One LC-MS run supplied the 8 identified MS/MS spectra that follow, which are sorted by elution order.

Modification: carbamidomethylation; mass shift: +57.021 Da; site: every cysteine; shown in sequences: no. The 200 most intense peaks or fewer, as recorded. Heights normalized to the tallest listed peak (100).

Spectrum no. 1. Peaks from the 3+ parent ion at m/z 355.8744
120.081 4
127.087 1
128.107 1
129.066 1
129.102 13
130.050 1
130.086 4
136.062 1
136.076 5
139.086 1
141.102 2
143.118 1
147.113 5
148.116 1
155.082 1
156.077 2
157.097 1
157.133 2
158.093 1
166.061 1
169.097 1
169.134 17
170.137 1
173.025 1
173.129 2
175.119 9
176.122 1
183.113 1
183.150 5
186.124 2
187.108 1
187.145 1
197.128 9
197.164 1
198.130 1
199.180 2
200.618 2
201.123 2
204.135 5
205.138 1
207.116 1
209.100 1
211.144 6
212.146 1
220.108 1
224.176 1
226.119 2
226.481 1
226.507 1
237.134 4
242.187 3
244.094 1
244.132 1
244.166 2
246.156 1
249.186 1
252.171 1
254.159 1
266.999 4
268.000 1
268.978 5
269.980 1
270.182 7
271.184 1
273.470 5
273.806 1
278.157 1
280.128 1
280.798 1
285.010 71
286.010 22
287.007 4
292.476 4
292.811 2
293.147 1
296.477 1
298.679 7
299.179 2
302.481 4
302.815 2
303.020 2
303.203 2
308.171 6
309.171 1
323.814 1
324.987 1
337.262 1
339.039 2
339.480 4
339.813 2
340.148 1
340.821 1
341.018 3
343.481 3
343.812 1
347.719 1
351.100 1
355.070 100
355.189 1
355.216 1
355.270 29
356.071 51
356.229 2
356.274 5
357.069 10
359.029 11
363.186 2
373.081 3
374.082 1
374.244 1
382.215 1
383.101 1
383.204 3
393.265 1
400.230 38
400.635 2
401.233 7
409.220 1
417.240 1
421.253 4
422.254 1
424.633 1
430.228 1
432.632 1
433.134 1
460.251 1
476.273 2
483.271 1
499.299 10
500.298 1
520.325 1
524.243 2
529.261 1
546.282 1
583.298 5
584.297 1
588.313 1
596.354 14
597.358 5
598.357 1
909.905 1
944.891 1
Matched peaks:
ion	m/z
y1-H2O	129.102
y1-NH3	130.086
y1	147.113
y1 isotope	148.116
y2-H2O	186.124
y2-NH3	187.108
y2	204.135
y2 isotope	205.138
b2	237.134
y3	303.203
b3	308.171
b3 isotope	309.171
b7 2+	382.215
b4	421.253
b4 isotope	422.254
b9 2+	460.251
b5	520.325
y5-NH3	529.261
y5	546.282
Potential peptides:
* VHAIVNEVGK: high, 90%
Modified residues: none; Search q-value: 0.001

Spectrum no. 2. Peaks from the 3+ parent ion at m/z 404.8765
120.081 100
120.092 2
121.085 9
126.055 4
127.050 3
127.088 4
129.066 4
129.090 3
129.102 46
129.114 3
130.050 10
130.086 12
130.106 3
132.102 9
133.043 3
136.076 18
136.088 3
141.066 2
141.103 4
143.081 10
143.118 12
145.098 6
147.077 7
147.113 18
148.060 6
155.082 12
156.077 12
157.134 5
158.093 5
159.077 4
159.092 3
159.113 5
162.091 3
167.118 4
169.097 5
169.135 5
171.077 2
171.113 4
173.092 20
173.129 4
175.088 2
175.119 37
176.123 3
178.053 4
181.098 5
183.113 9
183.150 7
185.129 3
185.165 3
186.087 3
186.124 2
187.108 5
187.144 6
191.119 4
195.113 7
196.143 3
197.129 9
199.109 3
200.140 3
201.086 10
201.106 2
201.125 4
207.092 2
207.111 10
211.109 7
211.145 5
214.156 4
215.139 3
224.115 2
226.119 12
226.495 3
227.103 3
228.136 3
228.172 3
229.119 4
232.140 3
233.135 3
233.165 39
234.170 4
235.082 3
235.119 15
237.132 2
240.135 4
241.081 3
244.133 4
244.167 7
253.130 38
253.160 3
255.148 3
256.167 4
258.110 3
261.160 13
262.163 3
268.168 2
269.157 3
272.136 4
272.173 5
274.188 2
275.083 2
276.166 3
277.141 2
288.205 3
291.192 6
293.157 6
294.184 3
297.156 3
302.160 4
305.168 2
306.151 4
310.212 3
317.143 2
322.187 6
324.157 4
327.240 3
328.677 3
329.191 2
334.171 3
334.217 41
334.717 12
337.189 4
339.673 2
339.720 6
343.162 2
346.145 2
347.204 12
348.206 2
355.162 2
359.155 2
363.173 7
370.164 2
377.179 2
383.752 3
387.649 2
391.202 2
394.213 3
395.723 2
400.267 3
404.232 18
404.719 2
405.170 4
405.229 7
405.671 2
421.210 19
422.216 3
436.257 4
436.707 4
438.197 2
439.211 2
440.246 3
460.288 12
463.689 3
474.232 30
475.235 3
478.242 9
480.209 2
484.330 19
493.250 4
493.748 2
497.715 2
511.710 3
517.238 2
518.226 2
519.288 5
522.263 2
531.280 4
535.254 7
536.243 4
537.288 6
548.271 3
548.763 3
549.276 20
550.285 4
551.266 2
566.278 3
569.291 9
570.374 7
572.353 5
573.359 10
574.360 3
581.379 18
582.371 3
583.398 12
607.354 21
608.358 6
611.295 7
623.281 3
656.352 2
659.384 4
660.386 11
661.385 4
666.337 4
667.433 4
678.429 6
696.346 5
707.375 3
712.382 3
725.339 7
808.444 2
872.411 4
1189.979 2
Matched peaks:
ion	m/z
F immonium	120.081
F immonium isotope	121.085
R immonium	129.114
y1-NH3	158.093
y1	175.119
y1 isotope	176.123
a2	200.140
b2-NH3	211.109
b2	228.136
y2-H2O	272.136
y5 2+	306.151
y6 2+	363.173
y3	377.179
y7 2+	436.707
y4	474.232
y4 isotope	475.235
y8 2+	493.250
y8 2+ isotope	493.748
y9-H2O 2+	548.271
y9-NH3 2+	548.763
y5	611.295
y6	725.339
y7	872.411
Potential peptides:
* VQLFNHPSDR: very high, 99%
Modified residues: none; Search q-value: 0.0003

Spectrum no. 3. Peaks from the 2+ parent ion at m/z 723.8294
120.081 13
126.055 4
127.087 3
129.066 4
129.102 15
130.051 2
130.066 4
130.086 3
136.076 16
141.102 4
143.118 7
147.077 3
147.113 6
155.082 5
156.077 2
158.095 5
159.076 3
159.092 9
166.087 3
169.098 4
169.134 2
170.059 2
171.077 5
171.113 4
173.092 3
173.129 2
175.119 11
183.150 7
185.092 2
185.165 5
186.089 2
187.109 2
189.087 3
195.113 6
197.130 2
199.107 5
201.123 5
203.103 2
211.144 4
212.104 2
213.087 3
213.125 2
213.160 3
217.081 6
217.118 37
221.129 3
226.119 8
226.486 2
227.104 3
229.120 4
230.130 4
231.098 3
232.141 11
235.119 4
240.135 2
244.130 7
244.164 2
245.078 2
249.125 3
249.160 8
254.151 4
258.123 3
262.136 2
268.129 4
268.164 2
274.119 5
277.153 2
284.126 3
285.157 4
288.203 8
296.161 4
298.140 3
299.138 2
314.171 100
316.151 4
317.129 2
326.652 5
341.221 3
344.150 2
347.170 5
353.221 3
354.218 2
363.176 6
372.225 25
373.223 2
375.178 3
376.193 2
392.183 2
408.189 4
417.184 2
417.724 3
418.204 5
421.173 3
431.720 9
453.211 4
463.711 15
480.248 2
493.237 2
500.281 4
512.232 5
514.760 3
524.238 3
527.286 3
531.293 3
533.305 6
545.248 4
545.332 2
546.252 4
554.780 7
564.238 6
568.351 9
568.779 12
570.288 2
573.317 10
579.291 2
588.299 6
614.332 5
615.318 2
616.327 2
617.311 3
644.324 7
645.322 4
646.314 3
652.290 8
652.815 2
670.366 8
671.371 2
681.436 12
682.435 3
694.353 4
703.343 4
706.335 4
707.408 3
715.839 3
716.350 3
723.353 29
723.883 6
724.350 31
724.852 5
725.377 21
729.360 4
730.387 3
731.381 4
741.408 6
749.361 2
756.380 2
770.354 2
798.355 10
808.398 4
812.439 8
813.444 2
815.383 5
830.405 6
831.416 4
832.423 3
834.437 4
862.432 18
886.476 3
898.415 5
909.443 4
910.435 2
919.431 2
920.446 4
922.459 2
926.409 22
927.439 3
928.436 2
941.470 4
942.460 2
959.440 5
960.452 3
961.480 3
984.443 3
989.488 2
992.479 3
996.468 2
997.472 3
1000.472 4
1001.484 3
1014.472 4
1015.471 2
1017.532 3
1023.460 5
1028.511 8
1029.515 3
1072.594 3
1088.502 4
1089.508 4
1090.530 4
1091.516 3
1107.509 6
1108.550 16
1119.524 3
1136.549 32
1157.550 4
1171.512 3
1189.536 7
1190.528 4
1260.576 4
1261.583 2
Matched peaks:
ion	m/z
y1-NH3	158.095
W immonium	159.092
y1	175.119
a2	230.130
b2	258.123
y2	288.203
y4	500.281
y5	614.332
y6	729.360
y7	830.405
y8	959.440
y8 isotope	960.452
y9	1088.502
y9 isotope	1089.508
y10-H2O	1171.512
y10	1189.536
y11	1260.576
y11 isotope	1261.583
Potential peptides:
* WATEETDNPDLR: high, 90%
Modified residues: none; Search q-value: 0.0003

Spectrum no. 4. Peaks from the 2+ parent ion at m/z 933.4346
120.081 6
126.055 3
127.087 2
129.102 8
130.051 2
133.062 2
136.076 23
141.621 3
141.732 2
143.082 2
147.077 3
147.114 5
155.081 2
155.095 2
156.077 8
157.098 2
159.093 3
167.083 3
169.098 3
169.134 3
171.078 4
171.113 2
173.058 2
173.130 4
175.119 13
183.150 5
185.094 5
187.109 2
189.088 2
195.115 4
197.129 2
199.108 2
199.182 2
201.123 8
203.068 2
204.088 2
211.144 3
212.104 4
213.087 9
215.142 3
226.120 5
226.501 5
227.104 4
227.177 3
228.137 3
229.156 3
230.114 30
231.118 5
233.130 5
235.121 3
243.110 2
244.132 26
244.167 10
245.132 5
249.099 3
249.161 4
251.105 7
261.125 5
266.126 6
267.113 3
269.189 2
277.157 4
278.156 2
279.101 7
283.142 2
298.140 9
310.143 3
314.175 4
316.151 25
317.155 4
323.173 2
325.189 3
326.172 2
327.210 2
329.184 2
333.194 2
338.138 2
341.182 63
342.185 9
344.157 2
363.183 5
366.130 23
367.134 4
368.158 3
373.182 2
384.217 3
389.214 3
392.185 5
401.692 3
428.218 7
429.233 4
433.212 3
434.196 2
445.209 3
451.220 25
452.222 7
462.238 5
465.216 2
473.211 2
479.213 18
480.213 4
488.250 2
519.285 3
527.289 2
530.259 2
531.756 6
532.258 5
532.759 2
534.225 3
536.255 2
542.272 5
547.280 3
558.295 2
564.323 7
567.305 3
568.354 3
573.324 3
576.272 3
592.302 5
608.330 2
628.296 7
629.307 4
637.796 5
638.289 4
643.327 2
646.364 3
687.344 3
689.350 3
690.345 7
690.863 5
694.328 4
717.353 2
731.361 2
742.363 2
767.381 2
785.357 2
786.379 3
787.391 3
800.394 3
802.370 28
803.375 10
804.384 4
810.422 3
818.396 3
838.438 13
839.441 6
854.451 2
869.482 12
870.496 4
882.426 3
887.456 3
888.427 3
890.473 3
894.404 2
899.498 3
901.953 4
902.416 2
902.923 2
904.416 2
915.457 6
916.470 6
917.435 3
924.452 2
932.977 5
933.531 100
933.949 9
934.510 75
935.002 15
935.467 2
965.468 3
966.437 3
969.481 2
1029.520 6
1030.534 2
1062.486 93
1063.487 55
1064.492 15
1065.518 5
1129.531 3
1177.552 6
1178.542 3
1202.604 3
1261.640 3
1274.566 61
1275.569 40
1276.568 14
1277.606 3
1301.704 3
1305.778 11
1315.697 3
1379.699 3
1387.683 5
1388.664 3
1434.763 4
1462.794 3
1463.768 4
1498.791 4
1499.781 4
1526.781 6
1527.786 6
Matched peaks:
ion	m/z
Y immonium	136.076
a2	173.130
y1	175.119
b2	201.123
b3-H2O	298.140
b3	316.151
b3 isotope	317.155
internal-LPD	326.172
internal-SDY	366.130
internal-SDY isotope	367.134
internal-DYL	392.185
y4-NH3	445.209
a4	451.220
a4 isotope	452.222
b4	479.213
b4 isotope	480.213
b5	592.302
b6	689.350
y12 2+	694.328
y7	802.370
y7 isotope	803.375
y7 2nd isotope	804.384
y9	1062.486
y9 isotope	1063.487
y9 2nd isotope	1064.492
y11	1274.566
y11 isotope	1275.569
y11 2nd isotope	1276.568
Potential peptides:
* LSDYLPDPYPNEEASR: very high, 99%
Modified residues: none; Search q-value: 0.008

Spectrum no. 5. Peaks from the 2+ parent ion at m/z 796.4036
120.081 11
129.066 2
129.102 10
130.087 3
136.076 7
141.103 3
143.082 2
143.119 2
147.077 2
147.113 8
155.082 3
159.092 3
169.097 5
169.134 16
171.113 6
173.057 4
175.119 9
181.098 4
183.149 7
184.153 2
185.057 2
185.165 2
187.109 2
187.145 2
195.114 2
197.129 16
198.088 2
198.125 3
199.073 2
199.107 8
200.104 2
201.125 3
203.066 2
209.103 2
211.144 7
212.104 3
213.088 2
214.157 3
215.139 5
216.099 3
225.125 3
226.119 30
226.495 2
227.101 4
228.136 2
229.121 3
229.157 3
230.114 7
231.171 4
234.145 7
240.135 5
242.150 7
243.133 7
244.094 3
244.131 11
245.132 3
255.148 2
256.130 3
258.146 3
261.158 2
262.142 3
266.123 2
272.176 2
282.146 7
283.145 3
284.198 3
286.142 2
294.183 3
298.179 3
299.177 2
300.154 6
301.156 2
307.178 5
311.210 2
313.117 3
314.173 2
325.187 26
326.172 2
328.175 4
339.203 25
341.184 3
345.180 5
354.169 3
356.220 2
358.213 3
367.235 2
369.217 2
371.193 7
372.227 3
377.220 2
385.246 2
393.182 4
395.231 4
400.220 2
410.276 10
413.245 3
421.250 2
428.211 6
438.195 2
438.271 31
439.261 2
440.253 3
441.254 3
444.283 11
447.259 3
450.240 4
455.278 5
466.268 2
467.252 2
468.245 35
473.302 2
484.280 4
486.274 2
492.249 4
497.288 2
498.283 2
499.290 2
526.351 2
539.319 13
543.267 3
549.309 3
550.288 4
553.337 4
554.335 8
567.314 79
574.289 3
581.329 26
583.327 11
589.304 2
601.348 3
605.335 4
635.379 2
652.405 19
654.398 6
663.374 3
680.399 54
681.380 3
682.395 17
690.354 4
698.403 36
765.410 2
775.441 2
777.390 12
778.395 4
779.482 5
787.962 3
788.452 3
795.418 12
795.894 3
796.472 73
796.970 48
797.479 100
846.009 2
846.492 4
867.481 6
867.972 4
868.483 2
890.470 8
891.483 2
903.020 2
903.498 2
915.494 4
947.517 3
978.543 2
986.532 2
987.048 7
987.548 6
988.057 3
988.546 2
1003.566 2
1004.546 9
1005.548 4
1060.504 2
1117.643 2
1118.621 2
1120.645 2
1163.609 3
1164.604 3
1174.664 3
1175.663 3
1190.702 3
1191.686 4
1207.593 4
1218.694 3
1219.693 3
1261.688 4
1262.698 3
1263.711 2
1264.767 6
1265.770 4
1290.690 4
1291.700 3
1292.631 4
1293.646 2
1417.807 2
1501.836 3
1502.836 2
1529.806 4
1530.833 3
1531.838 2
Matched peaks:
ion	m/z
y1-H2O	129.102
y1-NH3	130.087
y1	147.113
b2-H2O	185.057
b2	203.066
y2-H2O	244.131
y2-H2O isotope	245.132
y2	262.142
b3-H2O	313.117
y3	393.182
y4	492.249
y5	605.335
y7	775.441
y9	947.517
y10-H2O	986.532
y10	1004.546
y10 isotope	1005.548
y11	1117.643
y12	1174.664
y12 isotope	1175.663
y13	1261.688
y13 isotope	1262.698
y13 2nd isotope	1263.711
Potential peptides:
* DSQSGLGTAAVIVMDK: high, 90%
Modified residues: none; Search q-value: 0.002

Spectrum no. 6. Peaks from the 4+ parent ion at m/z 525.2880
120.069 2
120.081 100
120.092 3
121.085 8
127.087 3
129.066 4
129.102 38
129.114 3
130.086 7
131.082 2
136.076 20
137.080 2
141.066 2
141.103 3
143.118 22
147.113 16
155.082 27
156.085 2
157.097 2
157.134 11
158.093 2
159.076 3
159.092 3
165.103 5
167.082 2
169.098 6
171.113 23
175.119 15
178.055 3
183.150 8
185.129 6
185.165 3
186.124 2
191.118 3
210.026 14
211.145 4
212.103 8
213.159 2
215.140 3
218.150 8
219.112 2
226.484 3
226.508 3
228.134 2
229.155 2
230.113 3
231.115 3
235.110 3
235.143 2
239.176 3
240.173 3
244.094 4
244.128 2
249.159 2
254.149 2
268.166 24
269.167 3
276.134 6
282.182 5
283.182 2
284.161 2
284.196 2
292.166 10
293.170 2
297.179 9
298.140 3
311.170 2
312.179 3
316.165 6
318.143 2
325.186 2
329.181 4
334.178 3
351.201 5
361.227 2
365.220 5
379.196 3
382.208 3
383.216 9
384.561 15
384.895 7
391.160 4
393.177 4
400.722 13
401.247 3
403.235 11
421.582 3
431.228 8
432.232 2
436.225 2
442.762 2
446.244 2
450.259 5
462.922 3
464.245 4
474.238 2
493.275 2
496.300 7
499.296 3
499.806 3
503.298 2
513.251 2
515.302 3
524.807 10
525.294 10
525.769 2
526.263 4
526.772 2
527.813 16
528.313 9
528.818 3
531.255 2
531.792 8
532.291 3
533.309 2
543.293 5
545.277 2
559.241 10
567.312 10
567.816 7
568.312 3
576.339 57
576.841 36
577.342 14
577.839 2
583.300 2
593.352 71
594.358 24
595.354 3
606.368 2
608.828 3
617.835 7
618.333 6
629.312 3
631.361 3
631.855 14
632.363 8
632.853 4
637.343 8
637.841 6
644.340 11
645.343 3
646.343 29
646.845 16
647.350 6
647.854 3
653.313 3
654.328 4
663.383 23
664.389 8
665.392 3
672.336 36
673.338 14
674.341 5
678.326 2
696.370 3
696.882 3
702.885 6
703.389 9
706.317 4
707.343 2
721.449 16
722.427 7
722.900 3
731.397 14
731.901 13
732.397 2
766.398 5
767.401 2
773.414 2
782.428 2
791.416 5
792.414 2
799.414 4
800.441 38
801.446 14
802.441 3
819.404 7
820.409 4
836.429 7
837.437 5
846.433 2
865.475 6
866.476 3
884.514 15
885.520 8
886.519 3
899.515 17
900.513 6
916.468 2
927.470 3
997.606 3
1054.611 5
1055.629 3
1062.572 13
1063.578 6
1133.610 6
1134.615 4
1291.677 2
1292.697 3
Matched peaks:
ion	m/z
F immonium	120.081
F immonium isotope	121.085
internal-PG-CO	127.087
R immonium	129.114
Y immonium	136.076
Y immonium isotope	137.080
internal-PA-CO	141.103
internal-PG	155.082
internal-PG isotope	156.085
internal-IA-CO	157.134
y1-NH3	158.093
internal-PA	169.098
y1	175.119
a2	183.150
internal-IA	185.129
internal-AF-CO	191.118
b2	211.145
internal-AF	219.112
internal-GGE	244.094
internal-PGL	268.166
internal-PGL isotope	269.167
internal-FQ	276.134
b3	282.182
b3 isotope	283.182
internal-YK	292.166
internal-YK isotope	293.170
y5 2+	297.179
y2	312.179
internal-PAF	316.165
internal-GLY	334.178
y6 2+	361.227
y3	383.216
y10 3+	384.561
y10 3+ isotope	384.895
internal-FGGE	391.160
internal-PGLY	431.228
internal-PGLY isotope	432.232
y7 2+	442.762
y4	496.300
a6	515.302
y9 2+	527.813
y9 2+ isotope	528.313
y9 2+ 2nd isotope	528.818
b6	543.293
y10 2+	576.339
y10 2+ isotope	576.841
y10 2+ 2nd isotope	577.342
y10 2+ 3rd isotope	577.839
y5	593.352
y5 isotope	594.358
y11-NH3 2+	631.855
y11-NH3 2+ isotope	632.363
a7	644.340
a7 isotope	645.343
b7-H2O	654.328
b7	672.336
b7 isotope	673.338
b7 2nd isotope	674.341
y6	721.449
b8	819.404
b8 isotope	820.409
y7	884.514
y7 isotope	885.520
y7 2nd isotope	886.519
y9	1054.611
Potential peptides:
* LPAFGGEFQPGLYKPIAHR: very high, 99%
Modified residues: none; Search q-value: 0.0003; Protein match: Meiotically up-regulated protein 86 protein (mug86, A0ABP0DX55)
Likely co-fragmented peptide: LGLGTAYVHGLQFAK/3 at m/z 525.63, with y1 147.113, b2 171.113, y2 218.150, b3 284.196, y3 365.220, y4 493.275, y6 663.383, y7 800.441, y8 899.515, y9 1062.572, y10 1133.610, y12 1291.677

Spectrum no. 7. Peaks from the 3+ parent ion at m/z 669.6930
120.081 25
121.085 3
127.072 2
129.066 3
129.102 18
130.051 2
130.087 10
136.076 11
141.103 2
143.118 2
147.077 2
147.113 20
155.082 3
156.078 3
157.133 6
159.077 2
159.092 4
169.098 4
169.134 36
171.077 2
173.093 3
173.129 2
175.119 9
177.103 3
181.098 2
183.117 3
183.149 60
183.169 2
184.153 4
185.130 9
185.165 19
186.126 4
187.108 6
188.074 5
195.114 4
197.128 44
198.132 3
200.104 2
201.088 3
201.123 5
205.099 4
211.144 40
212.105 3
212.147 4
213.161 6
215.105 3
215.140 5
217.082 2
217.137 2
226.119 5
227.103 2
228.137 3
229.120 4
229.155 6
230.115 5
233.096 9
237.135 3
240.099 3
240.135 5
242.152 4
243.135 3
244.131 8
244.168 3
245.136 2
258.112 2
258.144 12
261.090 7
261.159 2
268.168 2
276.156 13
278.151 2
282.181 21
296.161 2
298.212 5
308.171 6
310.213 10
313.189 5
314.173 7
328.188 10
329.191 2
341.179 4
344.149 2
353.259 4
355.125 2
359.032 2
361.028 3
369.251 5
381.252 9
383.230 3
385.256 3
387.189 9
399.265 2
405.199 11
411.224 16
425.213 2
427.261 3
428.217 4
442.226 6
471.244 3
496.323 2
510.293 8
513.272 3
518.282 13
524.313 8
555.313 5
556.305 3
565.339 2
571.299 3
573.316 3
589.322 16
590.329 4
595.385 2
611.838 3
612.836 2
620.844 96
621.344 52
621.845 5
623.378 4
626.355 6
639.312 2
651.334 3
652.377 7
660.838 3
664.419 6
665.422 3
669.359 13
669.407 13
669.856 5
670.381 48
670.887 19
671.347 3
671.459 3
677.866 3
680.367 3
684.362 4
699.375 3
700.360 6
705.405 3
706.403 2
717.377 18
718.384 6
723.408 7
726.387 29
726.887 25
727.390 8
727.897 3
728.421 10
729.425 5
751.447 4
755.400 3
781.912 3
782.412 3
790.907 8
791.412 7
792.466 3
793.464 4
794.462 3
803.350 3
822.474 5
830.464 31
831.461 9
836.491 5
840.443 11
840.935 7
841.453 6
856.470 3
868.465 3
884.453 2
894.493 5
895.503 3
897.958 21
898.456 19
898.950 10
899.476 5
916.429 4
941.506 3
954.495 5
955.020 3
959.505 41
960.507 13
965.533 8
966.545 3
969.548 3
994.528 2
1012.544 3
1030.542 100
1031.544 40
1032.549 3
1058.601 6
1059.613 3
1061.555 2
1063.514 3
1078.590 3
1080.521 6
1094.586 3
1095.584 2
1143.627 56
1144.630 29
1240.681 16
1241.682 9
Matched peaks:
ion	m/z
Y immonium	136.076
y1	175.119
a2	185.165
b2	213.161
y5-NH3 2+	313.189
b3	328.188
b3 isotope	329.191
y3	385.256
b4	427.261
b5	556.305
y11 2+	677.866
y12-H2O 2+	717.377
y12 2+	726.387
y12 2+ isotope	726.887
y12 2+ 2nd isotope	727.390
y12 2+ 3rd isotope	727.897
y13-H2O 2+	781.912
y13-H2O 2+ isotope	782.412
y13 2+	790.907
y13 2+ isotope	791.412
y14 2+	840.443
y15 2+	897.958
y15 2+ isotope	898.456
y15 2+ 2nd isotope	898.950
y16 2+	954.495
Potential peptides:
* VLDVEPLYGYESTRPLR: high, 90%
Modified residues: none; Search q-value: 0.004

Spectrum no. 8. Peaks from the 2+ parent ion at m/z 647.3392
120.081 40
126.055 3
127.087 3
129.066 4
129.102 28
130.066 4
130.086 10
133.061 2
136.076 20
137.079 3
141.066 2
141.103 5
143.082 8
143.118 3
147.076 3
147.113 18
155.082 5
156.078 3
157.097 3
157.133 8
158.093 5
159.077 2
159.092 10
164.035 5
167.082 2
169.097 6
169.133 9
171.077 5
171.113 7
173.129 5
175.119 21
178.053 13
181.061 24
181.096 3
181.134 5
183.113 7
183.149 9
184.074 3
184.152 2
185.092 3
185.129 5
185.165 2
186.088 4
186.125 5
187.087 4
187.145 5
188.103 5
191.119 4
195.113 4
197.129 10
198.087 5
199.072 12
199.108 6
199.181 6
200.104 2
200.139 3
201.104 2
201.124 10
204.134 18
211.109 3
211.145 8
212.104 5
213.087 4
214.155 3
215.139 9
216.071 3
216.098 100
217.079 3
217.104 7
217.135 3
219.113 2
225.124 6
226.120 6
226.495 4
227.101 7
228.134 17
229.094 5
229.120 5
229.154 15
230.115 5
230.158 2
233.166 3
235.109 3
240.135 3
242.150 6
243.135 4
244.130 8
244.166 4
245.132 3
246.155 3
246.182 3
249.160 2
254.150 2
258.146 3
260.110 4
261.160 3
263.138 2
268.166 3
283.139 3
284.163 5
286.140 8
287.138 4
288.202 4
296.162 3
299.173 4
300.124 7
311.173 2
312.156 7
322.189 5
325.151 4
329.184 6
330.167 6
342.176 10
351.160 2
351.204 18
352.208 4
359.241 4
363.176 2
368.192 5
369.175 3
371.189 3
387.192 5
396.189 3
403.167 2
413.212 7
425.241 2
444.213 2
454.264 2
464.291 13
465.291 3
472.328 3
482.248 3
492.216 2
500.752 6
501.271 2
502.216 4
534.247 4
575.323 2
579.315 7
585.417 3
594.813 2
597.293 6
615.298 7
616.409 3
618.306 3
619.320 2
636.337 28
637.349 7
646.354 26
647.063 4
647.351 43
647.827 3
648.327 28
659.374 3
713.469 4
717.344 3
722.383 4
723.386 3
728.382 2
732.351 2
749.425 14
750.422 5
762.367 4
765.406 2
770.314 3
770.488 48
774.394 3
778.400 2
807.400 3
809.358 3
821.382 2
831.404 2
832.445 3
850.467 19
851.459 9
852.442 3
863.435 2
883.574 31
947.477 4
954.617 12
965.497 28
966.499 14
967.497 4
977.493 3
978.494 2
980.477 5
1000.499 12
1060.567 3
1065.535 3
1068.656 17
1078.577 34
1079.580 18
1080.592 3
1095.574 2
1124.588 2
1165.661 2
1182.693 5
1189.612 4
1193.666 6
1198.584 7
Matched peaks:
ion	m/z
F immonium	120.081
y1-H2O	129.102
y1-NH3	130.086
y1	147.113
y2-H2O	186.125
a2	188.103
b2-H2O	198.087
b2-NH3	199.072
y2	204.134
b2	216.098
b2 isotope	217.104
internal-LGD	286.140
b3-H2O	311.173
b3-NH3	312.156
b3	329.184
internal-LDT	330.167
y3	351.204
y3 isotope	352.208
b4	444.213
y4	464.291
y4 isotope	465.291
y5	579.315
y11-H2O 2+	594.813
y6-NH3	619.320
y6	636.337
y7	749.425
y7 isotope	750.422
y8-H2O	832.445
y8	850.467
y9-H2O	947.477
y9	965.497
y9 isotope	966.499
y9 2nd isotope	967.497
y10-H2O	1060.567
y10	1078.577
y10 isotope	1079.580
y10 2nd isotope	1080.592
y11-NH3	1189.612
Potential peptides:
* SQLDTLGDLFGK: very high, 99%
Modified residues: none; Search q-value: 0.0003; Protein match: Respiratory supercomplex factor 1, mitochondrial (RCF1, A0ABP0B755)

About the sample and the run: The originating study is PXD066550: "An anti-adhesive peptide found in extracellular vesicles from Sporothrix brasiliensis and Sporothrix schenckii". This sample is of Sporothrix sp. origin. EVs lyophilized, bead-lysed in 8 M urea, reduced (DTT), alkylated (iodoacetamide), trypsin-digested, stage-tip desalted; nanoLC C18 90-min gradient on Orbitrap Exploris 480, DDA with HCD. The peptides come from proteins digested with trypsin. Instrument used: Orbitrap Exploris 480. Fragmentation used: HCD.